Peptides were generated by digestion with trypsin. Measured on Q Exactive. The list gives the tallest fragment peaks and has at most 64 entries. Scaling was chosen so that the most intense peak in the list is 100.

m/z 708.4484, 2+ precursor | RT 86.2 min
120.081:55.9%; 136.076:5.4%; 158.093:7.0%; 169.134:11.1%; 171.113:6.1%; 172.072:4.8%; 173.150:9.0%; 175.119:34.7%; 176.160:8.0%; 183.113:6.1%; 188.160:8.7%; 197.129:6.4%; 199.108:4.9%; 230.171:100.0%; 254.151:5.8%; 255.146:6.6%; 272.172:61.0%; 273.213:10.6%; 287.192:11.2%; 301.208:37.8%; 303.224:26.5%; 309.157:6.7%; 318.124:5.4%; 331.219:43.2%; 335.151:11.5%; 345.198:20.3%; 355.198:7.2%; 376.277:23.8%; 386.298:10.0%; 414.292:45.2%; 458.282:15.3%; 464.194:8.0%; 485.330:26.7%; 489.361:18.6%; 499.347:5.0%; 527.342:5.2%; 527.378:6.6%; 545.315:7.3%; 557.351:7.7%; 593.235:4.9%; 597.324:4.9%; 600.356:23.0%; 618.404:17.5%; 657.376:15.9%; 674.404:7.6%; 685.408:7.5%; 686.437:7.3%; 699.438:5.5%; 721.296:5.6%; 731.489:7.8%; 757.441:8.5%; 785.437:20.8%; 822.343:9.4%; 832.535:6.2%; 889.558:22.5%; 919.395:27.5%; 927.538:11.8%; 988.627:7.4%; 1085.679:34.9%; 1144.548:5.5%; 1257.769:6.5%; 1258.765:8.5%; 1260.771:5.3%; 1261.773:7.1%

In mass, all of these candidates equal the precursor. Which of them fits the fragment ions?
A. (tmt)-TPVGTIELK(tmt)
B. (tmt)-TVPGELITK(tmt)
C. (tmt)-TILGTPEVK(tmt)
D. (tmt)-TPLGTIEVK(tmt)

A, peptide (tmt)-TPVGTIELK(tmt). For the b and y ions, the match counts are 12 for A, 6 for B, 3 for C and 5 for D.

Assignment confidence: almost certain, 99%
Interpreted peaks: 376.28 [y1] | 489.36 [y2] | 618.40 [y3] | 731.49 [y4] | 832.54 [y5] | 889.56 [y6] | 988.63 [y7] | 1085.68 [y8] | 331.22 [b1] | 527.34 [b3] | 685.41 [b5] | 927.54 [b7] | 303.22 [a1] | 499.35 [a3] | 699.44 [parent-H2O 2+] | 254.15 [int PVG] | 355.20 [int PVGT] | 597.32 [int PVGTIE] | 230.17 [whole tag]